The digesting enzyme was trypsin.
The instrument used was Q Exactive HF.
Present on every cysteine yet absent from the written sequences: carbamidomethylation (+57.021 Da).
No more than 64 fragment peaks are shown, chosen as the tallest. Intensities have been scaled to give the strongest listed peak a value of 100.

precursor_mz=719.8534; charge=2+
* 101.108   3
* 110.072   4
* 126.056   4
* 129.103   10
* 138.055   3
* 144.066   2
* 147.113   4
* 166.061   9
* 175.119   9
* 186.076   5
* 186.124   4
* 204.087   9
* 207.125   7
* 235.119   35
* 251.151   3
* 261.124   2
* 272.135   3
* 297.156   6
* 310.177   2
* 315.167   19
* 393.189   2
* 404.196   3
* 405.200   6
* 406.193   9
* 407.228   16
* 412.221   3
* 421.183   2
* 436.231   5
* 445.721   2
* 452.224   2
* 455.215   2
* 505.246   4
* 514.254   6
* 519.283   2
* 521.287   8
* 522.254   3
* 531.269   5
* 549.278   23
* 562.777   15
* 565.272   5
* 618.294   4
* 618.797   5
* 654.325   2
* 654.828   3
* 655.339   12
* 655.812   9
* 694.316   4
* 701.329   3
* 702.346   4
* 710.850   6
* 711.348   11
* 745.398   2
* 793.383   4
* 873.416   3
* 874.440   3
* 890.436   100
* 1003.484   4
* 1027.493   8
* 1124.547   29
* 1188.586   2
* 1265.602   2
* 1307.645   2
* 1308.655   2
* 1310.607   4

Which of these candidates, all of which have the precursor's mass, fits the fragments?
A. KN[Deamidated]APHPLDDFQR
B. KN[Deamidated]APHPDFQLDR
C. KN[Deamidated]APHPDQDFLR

Choice A (KN[Deamidated]APHPLDDFQR). b and y ions matched: 15 for A, 13 for B and 13 for C.

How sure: secure
Matched peaks: 101.108 a(1), 110.072 imm. H, 175.119 y(1), 207.125 internal PH-28, 235.119 internal PH, 297.156 b(3)-18, 315.167 b(3), 412.221 b(4), 421.183 internal N[Deamidated]APH, 445.721 y(7)(2+), 505.246 y(8)-18(2+), 514.254 y(8)(2+), 531.269 b(5)-18, 549.278 b(5), 562.777 y(9)(2+), 565.272 y(4), 655.812 y(11)(2+), 710.850 precursor-18(2+), 711.348 precursor-17(2+), 793.383 y(6), 873.416 y(7)-17, 874.440 b(8), 890.436 y(7), 1027.493 y(8), 1124.547 y(9), 1310.607 y(11)